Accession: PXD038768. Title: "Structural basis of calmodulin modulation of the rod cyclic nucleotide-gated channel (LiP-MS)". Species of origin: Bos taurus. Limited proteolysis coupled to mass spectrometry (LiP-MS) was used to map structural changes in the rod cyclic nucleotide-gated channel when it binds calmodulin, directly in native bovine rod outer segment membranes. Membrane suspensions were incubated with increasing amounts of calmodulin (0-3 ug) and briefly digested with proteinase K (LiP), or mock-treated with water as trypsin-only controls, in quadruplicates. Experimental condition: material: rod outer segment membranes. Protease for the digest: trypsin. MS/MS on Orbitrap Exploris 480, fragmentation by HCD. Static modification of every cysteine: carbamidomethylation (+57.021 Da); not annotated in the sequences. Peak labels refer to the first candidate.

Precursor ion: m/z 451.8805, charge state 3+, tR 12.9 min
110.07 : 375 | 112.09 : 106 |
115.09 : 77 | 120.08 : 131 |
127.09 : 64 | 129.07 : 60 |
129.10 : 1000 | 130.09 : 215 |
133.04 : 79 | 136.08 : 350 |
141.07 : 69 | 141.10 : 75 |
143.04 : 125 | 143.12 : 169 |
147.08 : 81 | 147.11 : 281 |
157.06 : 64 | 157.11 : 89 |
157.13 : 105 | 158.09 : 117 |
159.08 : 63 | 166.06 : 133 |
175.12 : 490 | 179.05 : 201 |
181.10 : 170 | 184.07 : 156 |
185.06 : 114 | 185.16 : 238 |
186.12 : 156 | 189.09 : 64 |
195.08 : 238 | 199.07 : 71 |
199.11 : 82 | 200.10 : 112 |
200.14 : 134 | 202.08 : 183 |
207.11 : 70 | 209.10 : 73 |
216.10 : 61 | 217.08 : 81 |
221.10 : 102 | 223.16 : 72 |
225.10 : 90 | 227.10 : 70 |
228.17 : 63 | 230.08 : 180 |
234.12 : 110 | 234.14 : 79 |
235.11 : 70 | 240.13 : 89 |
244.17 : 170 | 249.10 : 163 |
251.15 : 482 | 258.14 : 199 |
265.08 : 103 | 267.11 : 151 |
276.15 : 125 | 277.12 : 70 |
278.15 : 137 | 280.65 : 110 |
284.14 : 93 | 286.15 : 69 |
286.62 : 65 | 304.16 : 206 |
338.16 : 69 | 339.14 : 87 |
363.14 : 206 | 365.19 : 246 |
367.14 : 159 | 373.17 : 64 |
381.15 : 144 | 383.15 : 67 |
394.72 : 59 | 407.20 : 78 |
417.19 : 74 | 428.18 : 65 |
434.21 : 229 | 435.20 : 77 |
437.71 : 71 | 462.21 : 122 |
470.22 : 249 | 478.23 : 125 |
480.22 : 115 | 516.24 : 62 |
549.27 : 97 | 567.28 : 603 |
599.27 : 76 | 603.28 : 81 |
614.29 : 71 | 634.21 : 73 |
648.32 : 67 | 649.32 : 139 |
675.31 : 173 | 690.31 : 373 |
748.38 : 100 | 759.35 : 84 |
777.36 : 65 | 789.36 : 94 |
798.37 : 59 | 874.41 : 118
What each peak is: y1 (147.11), y2 (276.15), y5 (648.32), y6 (777.36), y7 (874.41), y7++ (437.71), b2 (267.11), b3 (381.15), b4 (480.22), y1-H2O (129.10), y1-NH3 (130.09), y2-H2O (258.14), y3-H2O (373.17), y6-H2O (759.35), b2-H2O (249.10), b3-H2O (363.14), b4-H2O (462.21), Imm-H (110.07)
Possible identities:
- EHNVPEEKDEK (0.99)
Modified residues: none | Theoretical neutral mass: 1352.6208 Da | Explained intensity: 25% | Bonds covered: 7 of 10 | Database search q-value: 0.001 | Source protein: Syntaxin-binding protein 5 (STXBP5, E1BNK4) | Residues: 880-890 | Stretches of unproven order: E1-H2, E7-D9